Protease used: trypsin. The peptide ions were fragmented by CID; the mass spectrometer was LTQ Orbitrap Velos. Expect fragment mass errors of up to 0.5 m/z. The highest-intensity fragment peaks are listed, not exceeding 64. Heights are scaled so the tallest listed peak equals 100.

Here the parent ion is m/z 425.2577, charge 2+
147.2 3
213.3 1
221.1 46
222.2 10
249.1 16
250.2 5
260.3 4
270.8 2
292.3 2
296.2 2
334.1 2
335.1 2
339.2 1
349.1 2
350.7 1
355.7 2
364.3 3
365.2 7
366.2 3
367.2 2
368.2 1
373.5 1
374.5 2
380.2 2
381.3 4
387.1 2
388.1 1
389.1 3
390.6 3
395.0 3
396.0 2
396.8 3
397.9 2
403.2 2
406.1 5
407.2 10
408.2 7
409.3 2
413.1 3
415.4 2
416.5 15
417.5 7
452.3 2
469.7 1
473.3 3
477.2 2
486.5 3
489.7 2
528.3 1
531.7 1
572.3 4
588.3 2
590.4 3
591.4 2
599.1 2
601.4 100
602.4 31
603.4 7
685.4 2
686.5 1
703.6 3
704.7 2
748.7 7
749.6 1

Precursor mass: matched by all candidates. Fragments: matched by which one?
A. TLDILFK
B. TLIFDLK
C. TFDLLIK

C: TFDLLIK. b and y ions matched: 6 for A, 6 for B and 12 for C.

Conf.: high, 99%
Annotated peaks:
mz,ion
147.2,y1
260.3,y2
486.5,y4
601.4,y5
748.7,y6
249.1,b2
364.3,b3
590.4,b5
703.6,b6
572.3,b5-H2O
685.4,b6-H2O
221.1,a2
416.5,precursor-H2O^2
602.4,y5 M+1
686.5,b6-H2O M+1
704.7,b6 M+1
749.6,y6 M+1